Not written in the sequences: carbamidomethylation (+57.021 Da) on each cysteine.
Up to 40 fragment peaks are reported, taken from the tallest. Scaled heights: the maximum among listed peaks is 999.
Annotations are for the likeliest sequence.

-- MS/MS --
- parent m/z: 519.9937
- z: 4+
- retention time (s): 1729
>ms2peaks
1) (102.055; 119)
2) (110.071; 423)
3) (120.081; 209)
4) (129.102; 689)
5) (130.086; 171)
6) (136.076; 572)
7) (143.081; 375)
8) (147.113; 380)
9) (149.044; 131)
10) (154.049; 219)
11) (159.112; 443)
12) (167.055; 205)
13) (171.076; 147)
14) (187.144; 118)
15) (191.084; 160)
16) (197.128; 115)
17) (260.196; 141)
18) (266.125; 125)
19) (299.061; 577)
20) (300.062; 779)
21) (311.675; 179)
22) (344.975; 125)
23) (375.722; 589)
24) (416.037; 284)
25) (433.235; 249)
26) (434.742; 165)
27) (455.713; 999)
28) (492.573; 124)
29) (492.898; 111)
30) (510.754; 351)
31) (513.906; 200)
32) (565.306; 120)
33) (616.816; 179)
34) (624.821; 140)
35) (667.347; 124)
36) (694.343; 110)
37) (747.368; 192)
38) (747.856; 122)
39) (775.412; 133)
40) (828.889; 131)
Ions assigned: [(147.11, "y1"), (616.82, "y11++"), (667.35, "y12++"), (747.37, "y13++"), (828.89, "y14++"), (129.10, "y1-H2O"), (130.09, "y1-NH3"), (171.08, "b2-CH4SO"), (136.08, "Y immonium")]
Likeliest peptide: SM(+15.99)SVYCTPNKPSRTSMSK
ID confidence: 0.90
Alternative assignments: none close
PTMs: oxidation on M2 | Chemical formula: C84H141N25O30S3 | Theoretical neutral mass: 2075.9438 Da | Matched intensity: 24% | Bond coverage: 5 of 17 | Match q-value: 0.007 | Source protein: Sarcoplasmic/endoplasmic reticulum calcium ATPase 2 (ATP2A2, P16615) | Location: 493-510 | Stretches of unproven order: S1-V4, P8-S17

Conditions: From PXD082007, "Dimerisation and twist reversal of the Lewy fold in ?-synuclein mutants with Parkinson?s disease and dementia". Material from Homo sapiens was analysed. Sample details: material: brain; extract: sarkosyl-insoluble fraction; method: label-free LC-MS/MS, Q Exactive Plus. Protein digestion was performed with trypsin. The fragments were produced by HCD.